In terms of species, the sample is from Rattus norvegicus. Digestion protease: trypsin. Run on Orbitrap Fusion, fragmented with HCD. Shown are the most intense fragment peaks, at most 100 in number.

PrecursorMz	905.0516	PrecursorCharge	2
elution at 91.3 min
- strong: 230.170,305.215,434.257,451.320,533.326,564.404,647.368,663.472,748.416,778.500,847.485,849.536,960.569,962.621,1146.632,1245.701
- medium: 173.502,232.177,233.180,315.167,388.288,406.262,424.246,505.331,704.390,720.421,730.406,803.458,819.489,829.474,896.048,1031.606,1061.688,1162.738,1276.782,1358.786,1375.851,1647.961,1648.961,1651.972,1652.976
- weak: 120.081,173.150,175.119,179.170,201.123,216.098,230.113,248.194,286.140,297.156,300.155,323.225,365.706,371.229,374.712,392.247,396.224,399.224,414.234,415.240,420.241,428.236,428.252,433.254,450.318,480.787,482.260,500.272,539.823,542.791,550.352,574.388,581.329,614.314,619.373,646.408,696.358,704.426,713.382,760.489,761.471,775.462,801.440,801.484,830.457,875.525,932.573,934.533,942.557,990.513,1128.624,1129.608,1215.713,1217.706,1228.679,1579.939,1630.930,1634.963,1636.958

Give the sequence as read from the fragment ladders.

Charge 2+ and m/z 905.0516 put the neutral mass of the precursor at 1808.089 Da.

From a start of water plus a proton (19.018), the y ions read from the C-terminal end:
y1 451.320: +432.302 = K(+304.21)
y2 564.404: +113.084 = L/I
y3 663.472: +99.068 = V
y4 778.500: +115.028 = D
y5 849.536: +71.036 = A
y6 962.621: +113.085 = L/I
y7 1061.688: +99.067 = V
y8 1162.738: +101.050 = T
y9 1276.782: +114.044 = N
y10 1375.851: +99.069 = V
Subtract the last y ion from the whole peptide (MH+): 433.24 = E with the terminal +304.21

The b ladder begins at 1.007 (a proton) and is read from the N-terminus:
b1 434.257: +433.250 = E with the terminal +304.21
b2 533.326: +99.069 = V
b3 647.368: +114.042 = N
b4 748.416: +101.048 = T
b5 847.485: +99.069 = V
b6 960.569: +113.084 = L/I
b7 1031.606: +71.037 = A
b8 1146.632: +115.026 = D
b9 1245.701: +99.069 = V
b10 1358.786: +113.085 = L/I
MH+ minus water minus the last b ion: 432.30 = K(+304.21)

Record: peptide (tmtpro)-EVNTVLADVIK(tmtpro), matched; mass 1808.090 Da, calculated. The steps do not tell L from I, so the letters chosen there are not shown by the ladders.

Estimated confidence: high, 99%
Marked peaks: 451.320 = y1, 564.404 = y2, 663.472 = y3, 778.500 = y4, 849.536 = y5, 962.621 = y6, 1061.688 = y7, 1162.738 = y8, 1276.782 = y9, 1375.851 = y10, 434.257 = b1, 533.326 = b2, 647.368 = b3, 748.416 = b4, 847.485 = b5, 960.569 = b6, 1031.606 = b7, 1146.632 = b8, 1245.701 = b9, 1358.786 = b10, 760.489 = y4-H2O, 761.471 = y4-NH3, 730.406 = b4-H2O, 829.474 = b5-H2O, 830.457 = b5-NH3, 942.557 = b6-H2O, 1128.624 = b8-H2O, 1129.608 = b8-NH3, 1228.679 = b9-NH3, 406.262 = a1, 505.331 = a2, 619.373 = a3, 720.421 = a4, 819.489 = a5, 932.573 = a6, 1217.706 = a9, 896.048 = precursor-H2O^2+, 201.123 = TV internal, 216.098 = NT internal, 286.140 = ADV internal, 297.156 = VNT-H2O internal, 300.155 = LAD internal, 315.167 = VNT internal, 399.224 = VLAD internal, 414.234 = VNTV internal, 428.252 = NTVL internal, 305.215 = intact tag